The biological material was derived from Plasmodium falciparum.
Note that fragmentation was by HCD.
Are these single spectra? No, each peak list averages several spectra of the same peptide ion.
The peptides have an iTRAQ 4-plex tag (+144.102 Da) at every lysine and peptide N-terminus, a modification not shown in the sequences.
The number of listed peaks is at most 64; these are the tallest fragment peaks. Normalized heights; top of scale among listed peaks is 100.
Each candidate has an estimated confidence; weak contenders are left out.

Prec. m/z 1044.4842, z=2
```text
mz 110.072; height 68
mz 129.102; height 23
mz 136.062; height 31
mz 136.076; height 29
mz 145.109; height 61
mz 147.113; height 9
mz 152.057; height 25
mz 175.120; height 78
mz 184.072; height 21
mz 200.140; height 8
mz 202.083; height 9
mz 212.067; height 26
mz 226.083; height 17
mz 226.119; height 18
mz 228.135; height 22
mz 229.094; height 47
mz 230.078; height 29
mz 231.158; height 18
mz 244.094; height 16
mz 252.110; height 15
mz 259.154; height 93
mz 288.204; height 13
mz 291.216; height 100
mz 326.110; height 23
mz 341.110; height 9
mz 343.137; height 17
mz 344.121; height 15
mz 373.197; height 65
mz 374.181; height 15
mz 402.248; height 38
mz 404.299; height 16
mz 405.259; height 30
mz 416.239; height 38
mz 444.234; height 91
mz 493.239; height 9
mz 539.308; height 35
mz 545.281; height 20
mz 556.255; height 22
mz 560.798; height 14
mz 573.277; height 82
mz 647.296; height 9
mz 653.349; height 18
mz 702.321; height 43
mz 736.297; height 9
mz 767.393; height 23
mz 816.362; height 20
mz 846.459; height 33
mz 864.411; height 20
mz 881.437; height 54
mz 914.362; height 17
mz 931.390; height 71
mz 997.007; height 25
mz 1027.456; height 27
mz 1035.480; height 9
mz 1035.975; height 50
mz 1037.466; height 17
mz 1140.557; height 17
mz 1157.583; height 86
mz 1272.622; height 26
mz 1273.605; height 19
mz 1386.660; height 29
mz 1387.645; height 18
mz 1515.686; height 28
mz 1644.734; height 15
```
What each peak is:
imm(H) 110.072
imm(Y) 136.076
cleaved tag 145.109
y1 175.120
int NL-CO 200.140
int ND-CO 202.083
int EN-H2O 226.083
int NL 228.135
int NN 229.094
int ND 230.078
a1 231.158
int EN 244.094
int NH 252.110
b1 259.154
y2 288.204
int NNN 343.137
b2 373.197
y3 402.248
a3 416.239
b3 444.234
y4 539.308
a4 545.281
b4-NH3 556.255
b4 573.277
y5 653.349
b5 702.321
y6 767.393
b6 816.362
y7-NH3 864.411
y7 881.437
b7-NH3 914.362
b7 931.390
b8-NH3 1027.456
p-H2O++ 1035.480
p-NH3++ 1035.975
y9-NH3 1140.557
y9 1157.583
y10 1272.622
y10 M+1 1273.605
y11 1386.660
y11 M+1 1387.645
y12 1515.686
y13 1644.734
Call: NNAEENDLYNNNHNLR, probability 0.99
Molecular formula: C82[13C]3H130N29[15N]O32
Theoretical neutral mass: 2086.9538 Da
Explained intensity: 76%
Bond coverage: 14 of 15